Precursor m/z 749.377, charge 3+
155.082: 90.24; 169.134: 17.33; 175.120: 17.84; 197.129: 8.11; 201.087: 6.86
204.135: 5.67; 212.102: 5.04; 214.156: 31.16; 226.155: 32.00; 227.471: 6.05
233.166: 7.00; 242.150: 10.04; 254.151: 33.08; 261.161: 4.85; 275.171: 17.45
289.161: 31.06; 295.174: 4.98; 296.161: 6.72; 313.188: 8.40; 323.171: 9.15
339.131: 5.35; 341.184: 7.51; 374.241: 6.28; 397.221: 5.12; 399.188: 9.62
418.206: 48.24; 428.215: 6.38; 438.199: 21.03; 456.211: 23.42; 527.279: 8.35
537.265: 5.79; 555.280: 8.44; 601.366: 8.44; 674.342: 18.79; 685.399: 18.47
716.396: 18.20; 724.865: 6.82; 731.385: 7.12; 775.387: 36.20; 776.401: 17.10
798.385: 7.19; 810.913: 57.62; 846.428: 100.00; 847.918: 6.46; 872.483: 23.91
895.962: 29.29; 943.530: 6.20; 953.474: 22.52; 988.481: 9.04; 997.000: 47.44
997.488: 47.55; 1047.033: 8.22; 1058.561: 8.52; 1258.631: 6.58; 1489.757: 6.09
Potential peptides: {"GPVSDVAATTPAQPRPPADENR": "firm, 99%"}
Calculated mass: 2245.1087 Da
Backbone bonds with an ion: 13 of 21
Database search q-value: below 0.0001
From protein: Cell division and transport-associated protein TolA (Pden_0685, A1AZV3)
Organism: Paracoccus denitrificans
Measured neutral mass: 2245.109 Da
Stretches of unproven order: G1-P2, P11-R15, P16-D19
Explained peaks: 175.120 = y1, 289.161 = y2, 418.206 = y3, 674.342 = y12^2+, 775.387 = y14^2+, 810.913 = y15^2+, 846.428 = y16^2+, 895.962 = y17^2+, 953.474 = y18^2+, 997.000 = y19^2+, 155.082 = b2, 254.151 = b3, 341.184 = b4, 456.211 = b5, 555.280 = b6, 798.385 = b9, 724.865 = b15^2+, 988.481 = y19-NH3^2+, 323.171 = b4-H2O, 438.199 = b5-H2O, 537.265 = b6-H2O, 226.155 = a3, 313.188 = a4, 428.215 = a5, 527.279 = a6, 169.134 = int(PV-CO), 197.129 = int(PV), 242.150 = int(VAA), 399.188 = int(PVSD)

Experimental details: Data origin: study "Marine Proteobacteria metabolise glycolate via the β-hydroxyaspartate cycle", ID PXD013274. Source species: Paracoccus denitrificans PD1222. The sample: strain: PD1222; material: cells; time: mid-exponential phase; extract: SDS lysate, tryptic peptides (SP3). Proteolysis: trypsin. Analysis was carried out on Q Exactive.